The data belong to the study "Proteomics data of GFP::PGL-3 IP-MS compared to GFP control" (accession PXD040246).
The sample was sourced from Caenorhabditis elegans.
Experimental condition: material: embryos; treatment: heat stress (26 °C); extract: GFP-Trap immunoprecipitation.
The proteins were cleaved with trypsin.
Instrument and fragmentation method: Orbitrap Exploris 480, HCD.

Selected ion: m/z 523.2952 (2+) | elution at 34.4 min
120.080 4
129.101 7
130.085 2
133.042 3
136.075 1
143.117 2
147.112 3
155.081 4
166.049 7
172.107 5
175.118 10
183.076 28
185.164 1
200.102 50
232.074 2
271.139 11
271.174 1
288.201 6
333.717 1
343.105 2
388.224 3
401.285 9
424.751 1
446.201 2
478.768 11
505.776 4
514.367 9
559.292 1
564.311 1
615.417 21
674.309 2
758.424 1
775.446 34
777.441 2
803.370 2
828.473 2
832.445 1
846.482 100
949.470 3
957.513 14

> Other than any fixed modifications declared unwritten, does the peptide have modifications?
Yes, carbamidomethylation on C4.

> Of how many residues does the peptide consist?
Peptide length = 9 residues.

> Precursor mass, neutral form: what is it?
Subtract 1.00728 from the m/z and multiply the result by 2: 1044.576 Da.

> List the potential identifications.
AQAC[Carbamidomethyl]TLLLR [99%]

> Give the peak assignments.
846.48 y7+ | 200.10 b2+ | 775.45 y6+ | 183.08 b2-NH3+ | 615.42 y5+ | 957.51 y8-NH3+ | 478.77 y8-H2O++ | 271.14 b3+ | 175.12 y1+ | 401.29 y3+ | 514.37 y4+ | 288.20 y2+ | 172.11 a2+ | 388.22 y6++ | 133.04 immonium C(cam) | 232.07 int(AC[Carbamidomethyl]) | 828.47 y7-H2O+ | 271.17 y2-NH3+ | 758.42 y6-NH3+

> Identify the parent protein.
T-complex protein 1 subunit eta (cct-7, Q9TZS5), residues 365 to 373.

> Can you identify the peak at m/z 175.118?
m/z 175.118 = y1+; the last residue (R), charge 1+.

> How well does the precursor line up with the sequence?
Compared with the calculated m/z (523.2948), the error amounts to +0.8 ppm.